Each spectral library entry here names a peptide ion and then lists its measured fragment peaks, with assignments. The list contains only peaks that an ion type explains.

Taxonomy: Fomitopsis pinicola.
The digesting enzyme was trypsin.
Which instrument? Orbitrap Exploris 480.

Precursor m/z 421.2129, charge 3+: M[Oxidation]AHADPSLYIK
#1 129.102: 100 "y1-H2O"
#2 130.086: 67 "y1-NH3"
#3 136.076: 99 "immonium Y"
#4 147.113: 93 "y1"
#5 260.197: 66 "y2"
#6 360.717: 33 "y6++"
#7 423.259: 60 "y3"
#8 542.205: 53 "b5"
#9 623.378: 43 "y5"
Confidence in the match: 0.99